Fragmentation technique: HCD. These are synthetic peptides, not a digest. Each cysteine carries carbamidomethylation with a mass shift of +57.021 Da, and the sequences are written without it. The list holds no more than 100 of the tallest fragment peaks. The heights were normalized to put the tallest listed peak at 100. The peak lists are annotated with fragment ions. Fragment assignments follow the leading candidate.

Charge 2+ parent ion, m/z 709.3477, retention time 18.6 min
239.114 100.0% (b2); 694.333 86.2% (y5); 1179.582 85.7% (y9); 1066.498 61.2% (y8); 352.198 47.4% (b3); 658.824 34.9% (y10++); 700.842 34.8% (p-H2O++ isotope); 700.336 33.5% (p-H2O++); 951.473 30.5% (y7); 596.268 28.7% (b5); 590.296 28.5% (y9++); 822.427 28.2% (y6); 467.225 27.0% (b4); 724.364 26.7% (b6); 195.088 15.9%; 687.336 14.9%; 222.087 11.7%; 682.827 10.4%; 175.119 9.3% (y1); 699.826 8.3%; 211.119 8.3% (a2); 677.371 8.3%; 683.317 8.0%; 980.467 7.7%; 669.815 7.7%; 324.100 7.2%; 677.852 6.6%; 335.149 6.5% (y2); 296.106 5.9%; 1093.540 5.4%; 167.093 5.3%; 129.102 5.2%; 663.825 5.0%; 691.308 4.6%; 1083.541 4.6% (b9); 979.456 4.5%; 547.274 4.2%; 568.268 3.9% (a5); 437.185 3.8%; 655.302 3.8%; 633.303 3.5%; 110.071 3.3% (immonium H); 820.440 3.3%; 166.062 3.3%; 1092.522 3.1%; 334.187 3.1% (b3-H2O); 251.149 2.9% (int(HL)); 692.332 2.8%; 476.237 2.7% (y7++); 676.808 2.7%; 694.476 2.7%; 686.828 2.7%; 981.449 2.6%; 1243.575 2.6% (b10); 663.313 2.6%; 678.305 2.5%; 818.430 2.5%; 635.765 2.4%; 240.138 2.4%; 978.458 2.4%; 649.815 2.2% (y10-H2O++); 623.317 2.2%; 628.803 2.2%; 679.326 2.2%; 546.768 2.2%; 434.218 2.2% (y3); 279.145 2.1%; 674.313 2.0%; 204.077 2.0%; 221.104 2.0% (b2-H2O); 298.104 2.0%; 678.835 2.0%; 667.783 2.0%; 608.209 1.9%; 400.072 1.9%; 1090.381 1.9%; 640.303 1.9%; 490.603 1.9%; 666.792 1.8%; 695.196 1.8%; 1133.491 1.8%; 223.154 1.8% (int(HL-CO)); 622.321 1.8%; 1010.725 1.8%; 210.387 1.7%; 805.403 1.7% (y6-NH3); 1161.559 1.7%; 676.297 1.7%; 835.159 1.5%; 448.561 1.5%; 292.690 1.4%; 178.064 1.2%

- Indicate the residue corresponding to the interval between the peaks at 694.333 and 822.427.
  The step is 128.094; lysine (K) has residue mass 128.095 and matches it.

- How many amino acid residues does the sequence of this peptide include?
  11 residues.

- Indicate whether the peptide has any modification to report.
  Nope.

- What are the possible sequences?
  THLDEKPYVCR
Match confidence: 99%
Not ruled out: none in contention

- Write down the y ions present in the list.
  y1, y2, y3, y5, y6, y7, y8, y9 and y10.